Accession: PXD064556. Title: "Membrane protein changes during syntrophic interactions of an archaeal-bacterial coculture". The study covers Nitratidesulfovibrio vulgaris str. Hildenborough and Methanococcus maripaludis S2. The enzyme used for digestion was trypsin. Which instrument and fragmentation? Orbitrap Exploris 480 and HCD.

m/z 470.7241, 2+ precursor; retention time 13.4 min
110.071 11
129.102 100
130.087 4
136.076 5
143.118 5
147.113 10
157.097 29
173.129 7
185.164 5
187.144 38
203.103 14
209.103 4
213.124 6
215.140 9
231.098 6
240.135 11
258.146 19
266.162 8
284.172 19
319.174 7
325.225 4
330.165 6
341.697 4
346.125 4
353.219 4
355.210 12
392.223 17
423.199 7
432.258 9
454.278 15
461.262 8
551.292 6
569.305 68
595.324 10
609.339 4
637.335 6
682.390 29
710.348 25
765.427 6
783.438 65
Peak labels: y3 (319.17); y4 (432.26); y5 (595.32); y6 (710.35); b2 (231.10); b3 (346.13); a2 (203.10); imm. Y (136.08)
Interpretation: TEDYISGR, 0.90
Precursor error: +4.1 ppm | Share of listed intensity explained: 13% | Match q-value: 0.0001 | Source protein: Phosphate import ATP-binding protein PstB (pstB, Q6LY93) | Species: Methanococcus maripaludis
Likely co-fragmented peptide: GVTIDVAHK/2 at m/z 470.27, with y1 (147.11); b2 (157.10); b3 (258.15); y2 (284.17); y3 (355.21); y4 (454.28); y5 (569.31); y6 (682.39); y7 (783.44)